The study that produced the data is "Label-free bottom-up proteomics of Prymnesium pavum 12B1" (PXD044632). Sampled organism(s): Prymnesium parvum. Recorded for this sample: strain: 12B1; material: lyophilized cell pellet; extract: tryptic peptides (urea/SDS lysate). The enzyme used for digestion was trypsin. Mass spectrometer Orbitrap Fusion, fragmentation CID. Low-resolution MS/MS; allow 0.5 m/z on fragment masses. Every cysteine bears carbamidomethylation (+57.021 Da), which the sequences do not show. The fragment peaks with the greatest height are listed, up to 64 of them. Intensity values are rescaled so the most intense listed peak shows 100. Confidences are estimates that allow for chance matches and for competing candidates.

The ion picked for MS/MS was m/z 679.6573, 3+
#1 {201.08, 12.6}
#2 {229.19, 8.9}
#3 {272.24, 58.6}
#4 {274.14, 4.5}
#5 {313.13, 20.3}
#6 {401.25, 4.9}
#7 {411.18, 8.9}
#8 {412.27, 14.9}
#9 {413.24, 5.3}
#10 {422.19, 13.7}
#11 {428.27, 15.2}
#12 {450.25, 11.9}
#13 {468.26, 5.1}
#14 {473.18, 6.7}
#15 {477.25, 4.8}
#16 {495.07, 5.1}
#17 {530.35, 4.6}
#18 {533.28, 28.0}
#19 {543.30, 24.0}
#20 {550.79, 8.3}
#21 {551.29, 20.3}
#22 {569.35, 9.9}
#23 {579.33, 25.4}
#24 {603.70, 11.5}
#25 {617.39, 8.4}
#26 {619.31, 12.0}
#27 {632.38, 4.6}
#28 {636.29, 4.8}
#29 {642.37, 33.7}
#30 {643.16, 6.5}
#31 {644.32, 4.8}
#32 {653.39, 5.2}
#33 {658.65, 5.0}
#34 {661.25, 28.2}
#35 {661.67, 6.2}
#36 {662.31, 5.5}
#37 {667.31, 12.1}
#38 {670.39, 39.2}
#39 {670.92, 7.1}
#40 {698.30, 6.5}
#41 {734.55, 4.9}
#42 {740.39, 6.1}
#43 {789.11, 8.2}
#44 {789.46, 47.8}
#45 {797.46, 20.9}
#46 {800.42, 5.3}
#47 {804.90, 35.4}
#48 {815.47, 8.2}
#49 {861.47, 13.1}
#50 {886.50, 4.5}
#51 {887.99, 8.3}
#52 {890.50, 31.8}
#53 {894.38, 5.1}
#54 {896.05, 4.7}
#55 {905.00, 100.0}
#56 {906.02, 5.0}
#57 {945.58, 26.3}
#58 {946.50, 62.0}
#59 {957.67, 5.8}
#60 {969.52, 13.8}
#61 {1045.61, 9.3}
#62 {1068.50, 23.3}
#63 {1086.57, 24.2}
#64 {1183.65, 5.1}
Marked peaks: [(201.08, "a2"), (229.19, "b2"), (274.14, "y2"), (411.18, "b4-H2O"), (530.35, "a5"), (603.70, "y15+++"), (617.39, "y5"), (619.31, "y10++"), (740.39, "y12++"), (800.42, "b7"), (804.90, "y13++"), (861.47, "y14++"), (896.05, "y15-H2O++"), (905.00, "y15++")]
Candidate sequences:
1) DISLEELTM[+15.9949]EDKVDEVR (very strong, 99%)
Modifications: oxidation on M9
Formula: C84H141N21O35S
Precursor error: -5.8 ppm
Intensity explained: 24%
Backbone bonds with an ion: 7 of 16
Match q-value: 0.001
From protein: Cation/H+ exchanger transmembrane domain-containing protein (AB1Y20_016835, A0AB34ID18)
Residues: 624-640
Species: Prymnesium parvum